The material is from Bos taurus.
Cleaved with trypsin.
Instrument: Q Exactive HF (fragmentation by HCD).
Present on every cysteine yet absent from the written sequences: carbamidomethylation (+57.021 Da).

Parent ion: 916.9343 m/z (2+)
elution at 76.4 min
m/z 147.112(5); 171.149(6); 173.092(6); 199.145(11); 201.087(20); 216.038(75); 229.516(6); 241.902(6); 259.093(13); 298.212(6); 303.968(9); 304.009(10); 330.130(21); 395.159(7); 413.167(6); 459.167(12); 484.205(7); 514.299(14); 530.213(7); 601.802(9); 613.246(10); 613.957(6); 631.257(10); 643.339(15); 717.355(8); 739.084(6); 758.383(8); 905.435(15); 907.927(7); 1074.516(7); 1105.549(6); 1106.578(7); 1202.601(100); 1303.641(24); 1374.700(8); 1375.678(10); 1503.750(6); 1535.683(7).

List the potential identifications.
AEEEATPSIFDEPLER - very high

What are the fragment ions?
y4 at 514.30, y5 at 643.34, y6 at 758.38, y7 at 905.44, y9 at 1105.55, y10 at 1202.60, y10^2+ at 601.80, y11 at 1303.64, y12 at 1374.70, y13 at 1503.75, b2 at 201.09, b3 at 330.13, b4 at 459.17, b5 at 530.21, b6 at 631.26, b6-H2O at 613.25, a2 at 173.09, parent-H2O^2+ at 907.93, internal EE at 259.09

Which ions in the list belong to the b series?
b2, b3, b4, b5 and b6.

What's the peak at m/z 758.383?
Ion: y6. m/z: 758.383. Corresponds to the last 6 residues (DEPLER), charge 1+.